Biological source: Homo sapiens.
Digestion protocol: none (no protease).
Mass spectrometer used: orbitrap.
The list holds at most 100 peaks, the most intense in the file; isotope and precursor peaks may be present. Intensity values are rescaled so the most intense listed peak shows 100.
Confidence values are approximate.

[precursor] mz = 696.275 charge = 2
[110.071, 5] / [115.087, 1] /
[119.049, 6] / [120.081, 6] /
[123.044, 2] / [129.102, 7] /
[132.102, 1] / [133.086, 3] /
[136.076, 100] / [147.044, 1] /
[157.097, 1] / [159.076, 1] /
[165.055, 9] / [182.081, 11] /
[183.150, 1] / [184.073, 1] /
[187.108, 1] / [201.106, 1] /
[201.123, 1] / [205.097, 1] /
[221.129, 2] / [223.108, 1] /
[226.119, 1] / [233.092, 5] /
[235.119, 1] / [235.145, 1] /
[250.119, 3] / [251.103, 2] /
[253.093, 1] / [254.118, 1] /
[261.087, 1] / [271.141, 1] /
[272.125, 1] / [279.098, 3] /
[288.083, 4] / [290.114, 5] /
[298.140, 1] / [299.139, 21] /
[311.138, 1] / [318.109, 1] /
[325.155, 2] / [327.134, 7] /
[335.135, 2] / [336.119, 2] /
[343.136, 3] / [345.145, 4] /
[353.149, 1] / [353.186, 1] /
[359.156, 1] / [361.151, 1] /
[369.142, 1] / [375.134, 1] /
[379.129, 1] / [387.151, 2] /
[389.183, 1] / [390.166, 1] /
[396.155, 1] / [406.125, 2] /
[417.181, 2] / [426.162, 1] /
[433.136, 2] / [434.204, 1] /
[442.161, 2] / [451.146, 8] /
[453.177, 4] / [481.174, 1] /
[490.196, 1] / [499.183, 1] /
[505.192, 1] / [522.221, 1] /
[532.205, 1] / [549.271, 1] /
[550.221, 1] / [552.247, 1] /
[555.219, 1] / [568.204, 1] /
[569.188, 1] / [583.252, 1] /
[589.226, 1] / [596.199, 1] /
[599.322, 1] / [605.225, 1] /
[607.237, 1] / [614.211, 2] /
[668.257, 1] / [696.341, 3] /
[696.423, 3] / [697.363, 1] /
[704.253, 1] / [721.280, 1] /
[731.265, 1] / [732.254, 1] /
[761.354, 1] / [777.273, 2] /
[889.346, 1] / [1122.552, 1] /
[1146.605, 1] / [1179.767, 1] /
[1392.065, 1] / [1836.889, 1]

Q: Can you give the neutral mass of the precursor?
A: The expression (m/z − 1.00728) × 2 evaluates to 1390.535 Da.

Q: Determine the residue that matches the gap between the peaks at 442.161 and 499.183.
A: Difference 57.022, in line with glycine (G) (residue mass 57.021).

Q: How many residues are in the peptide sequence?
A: 11 residues in total.

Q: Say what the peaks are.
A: 182.08 y1, 345.15 y2, 327.13 b2, 442.16 b3, 499.18 b4, 614.21 b5, 490.20 y3-H2O, 605.23 y4-NH3, 481.17 b4-H2O, 596.20 b5-H2O, 299.14 a2, 129.10 internal VG-CO, 157.10 internal VG, 251.10 internal YD-CO, 271.14 internal VGN, 272.13 internal GDV, 279.10 internal YD, 288.08 internal DGD, 335.14 internal GNY, 336.12 internal YDG, 387.15 internal DGDV, 434.20 internal VGNY, 451.15 internal YDGD, 136.08 imm(Y)

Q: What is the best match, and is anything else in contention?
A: YYDGDVGNYYY (85%); YYYDGDVGNYY (15%)
Another sequence also explains some of the peaks.

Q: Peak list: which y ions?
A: y1 and y2.

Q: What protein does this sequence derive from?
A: Histone deacetylase 1 (HDAC1, Q13547), residues 14 to 24.

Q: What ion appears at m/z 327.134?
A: Ion: b2. m/z: 327.134. Corresponds to the first 2 residues (YY), charge 1+.

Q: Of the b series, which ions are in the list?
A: b2, b3, b4 and b5.